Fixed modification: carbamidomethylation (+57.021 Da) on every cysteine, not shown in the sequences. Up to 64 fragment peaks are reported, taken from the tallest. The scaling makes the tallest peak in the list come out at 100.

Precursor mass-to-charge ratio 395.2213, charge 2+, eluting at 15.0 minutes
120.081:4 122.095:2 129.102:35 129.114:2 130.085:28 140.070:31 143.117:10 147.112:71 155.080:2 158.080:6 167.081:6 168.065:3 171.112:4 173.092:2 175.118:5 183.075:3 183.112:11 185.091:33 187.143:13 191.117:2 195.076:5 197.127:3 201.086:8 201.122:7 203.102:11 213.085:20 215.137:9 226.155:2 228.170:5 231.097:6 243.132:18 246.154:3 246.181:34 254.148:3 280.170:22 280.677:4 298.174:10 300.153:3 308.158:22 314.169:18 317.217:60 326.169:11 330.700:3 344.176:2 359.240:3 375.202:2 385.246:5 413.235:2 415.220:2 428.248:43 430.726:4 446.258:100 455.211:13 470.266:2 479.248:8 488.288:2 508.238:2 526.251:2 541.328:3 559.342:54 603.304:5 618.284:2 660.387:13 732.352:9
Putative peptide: ETIEAVK (high)
Formula: C34H60N8O13
Monoisotopic mass: 788.4280 Da
Share of listed intensity explained: 75%
Backbone bonds with an ion: 6 of 6
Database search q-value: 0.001
Source protein: Staphylococcal nuclease domain-containing protein 1 (tsn-1, Q19328)
Observed mass: 788.428 Da
Residues the ladder does not order: none
Fragment ions: [(129.102, "y1-H2O"), (130.085, "y1-NH3"), (143.117, "AV-CO internal"), (147.112, "y1"), (171.112, "AV internal"), (173.092, "EA-CO internal"), (183.075, "EA-H2O internal"), (187.143, "TI-CO internal"), (197.127, "TI-H2O internal"), (201.086, "EA internal"), (203.102, "a2"), (213.085, "b2-H2O"), (215.137, "TI internal"), (228.170, "y2-H2O"), (231.097, "b2"), (243.132, "IE internal"), (246.181, "y2"), (280.170, "y5^2"), (300.153, "EAV internal"), (314.169, "IEA internal"), (317.217, "y3"), (326.169, "b3-H2O"), (330.700, "y6^2"), (344.176, "b3"), (413.235, "IEAV internal"), (428.248, "y4-H2O"), (446.258, "y4"), (455.211, "b4-H2O"), (526.251, "b5-H2O"), (541.328, "y5-H2O"), (559.342, "y5"), (660.387, "y6")]

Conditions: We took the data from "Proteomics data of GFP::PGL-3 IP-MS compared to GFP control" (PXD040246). The sample under study is from Caenorhabditis elegans. The sample: material: embryos; treatment: heat stress (26 °C); extract: GFP-Trap immunoprecipitation. The digestion used trypsin. The measurements used Orbitrap Exploris 480 as the mass spectrometer and HCD for fragmentation.